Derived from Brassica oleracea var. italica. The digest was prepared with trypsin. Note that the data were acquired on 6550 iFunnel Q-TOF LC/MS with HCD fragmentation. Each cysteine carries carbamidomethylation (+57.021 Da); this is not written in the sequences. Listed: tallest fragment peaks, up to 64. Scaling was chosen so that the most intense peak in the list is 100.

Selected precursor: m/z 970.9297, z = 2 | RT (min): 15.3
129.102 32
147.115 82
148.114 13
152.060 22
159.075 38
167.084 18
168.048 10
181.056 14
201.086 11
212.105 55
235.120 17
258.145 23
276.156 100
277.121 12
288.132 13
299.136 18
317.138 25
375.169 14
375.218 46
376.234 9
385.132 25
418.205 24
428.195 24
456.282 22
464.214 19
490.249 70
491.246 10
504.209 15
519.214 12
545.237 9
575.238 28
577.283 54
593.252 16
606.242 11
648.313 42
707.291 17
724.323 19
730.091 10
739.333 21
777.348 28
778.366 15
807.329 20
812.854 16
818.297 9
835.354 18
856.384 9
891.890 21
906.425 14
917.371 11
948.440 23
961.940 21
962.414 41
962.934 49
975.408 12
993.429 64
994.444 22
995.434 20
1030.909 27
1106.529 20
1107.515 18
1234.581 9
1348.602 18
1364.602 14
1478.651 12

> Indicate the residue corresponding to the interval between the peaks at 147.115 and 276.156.
The difference is 129.041, which corresponds to glutamate (E), residue mass 129.043.

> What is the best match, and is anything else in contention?
  ASASFENQLSEEASDVEK	very high, 99%

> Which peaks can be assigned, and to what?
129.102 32 y1-18
147.115 82 y1
148.114 13 unknown
152.060 22 unknown
159.075 38 b2
167.084 18 unknown
168.048 10 unknown
181.056 14 unknown
201.086 11 int. EA
212.105 55 b3-18
235.120 17 unknown
258.145 23 y2-18
276.156 100 y2
277.121 12 unknown
288.132 13 unknown
299.136 18 b4-18
317.138 25 unknown
375.169 14 unknown
375.218 46 y3
376.234 9 unknown
385.132 25 unknown
418.205 24 unknown
428.195 24 unknown
456.282 22 unknown
464.214 19 b5
490.249 70 y4
491.246 10 unknown
504.209 15 unknown
519.214 12 int. FENQ
545.237 9 unknown
575.238 28 b6-18
577.283 54 y5
593.252 16 b6
606.242 11 unknown
648.313 42 y6
707.291 17 b7
724.323 19 unknown
730.091 10 unknown
739.333 21 y13^2+
777.348 28 y7
778.366 15 unknown
807.329 20 unknown
812.854 16 unknown
818.297 9 unknown
835.354 18 b8
856.384 9 y15^2+
891.890 21 y16^2+
906.425 14 unknown
917.371 11 unknown
948.440 23 b9
961.940 21 parent-18^2+
962.414 41 parent-17^2+
962.934 49 unknown
975.408 12 y9-18
993.429 64 y9
994.444 22 unknown
995.434 20 unknown
1030.909 27 unknown
1106.529 20 y10
1107.515 18 unknown
1234.581 9 y11
1348.602 18 y12
1364.602 14 b13
1478.651 12 unknown

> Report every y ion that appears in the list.
y1, y2, y3, y4, y5, y6, y7, y9, y10, y11, y12, y13, y15 and y16.

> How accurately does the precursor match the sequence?
That is an error of -10.2 ppm, since the calculated m/z is 970.9396.

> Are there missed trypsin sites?
No.